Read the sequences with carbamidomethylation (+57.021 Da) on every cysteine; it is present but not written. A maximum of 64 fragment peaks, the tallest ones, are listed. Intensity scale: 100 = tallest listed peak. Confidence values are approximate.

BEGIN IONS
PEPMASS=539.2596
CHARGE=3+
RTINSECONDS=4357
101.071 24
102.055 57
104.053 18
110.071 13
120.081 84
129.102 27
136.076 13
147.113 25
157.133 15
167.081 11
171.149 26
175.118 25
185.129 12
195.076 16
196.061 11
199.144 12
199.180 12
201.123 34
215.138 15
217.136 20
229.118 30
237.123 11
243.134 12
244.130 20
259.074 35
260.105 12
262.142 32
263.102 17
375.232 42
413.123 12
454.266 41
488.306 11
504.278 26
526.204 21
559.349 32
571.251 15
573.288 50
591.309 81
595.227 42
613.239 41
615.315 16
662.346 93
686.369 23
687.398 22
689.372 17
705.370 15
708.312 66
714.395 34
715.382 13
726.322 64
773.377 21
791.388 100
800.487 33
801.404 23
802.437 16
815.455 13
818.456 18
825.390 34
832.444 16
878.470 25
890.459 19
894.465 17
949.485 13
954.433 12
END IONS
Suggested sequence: CHDLSIVEASELSR
Estimated confidence: 90%
Also possible: none
Calculated monoisotopic mass: 1614.7672 Da; Error: -6.3 ppm; Intensity explained: 49%; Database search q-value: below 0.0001; Residues the ladder does not order: C1-D3, L12-S13
Identified fragments:
y7: 791.388
y6: 662.346
y5: 591.309
b6-H2O: 708.312
b6: 726.322
imm(E): 102.055
y3: 375.232
b5-H2O: 595.227
b5: 613.239
b7: 825.390
LS internal: 201.123
DL internal: 229.118
y4: 504.278
y1: 175.118
y7-H2O: 773.377
b4: 526.204
y4-NH3^2: 244.130
y8: 890.459
EL-CO internal: 215.138
imm(H): 110.071
EL internal: 243.134
b3: 413.123
b8: 954.433

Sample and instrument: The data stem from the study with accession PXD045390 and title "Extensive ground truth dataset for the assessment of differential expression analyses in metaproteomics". For digestion, trypsin was used. Instrument: Orbitrap Exploris 480, HCD.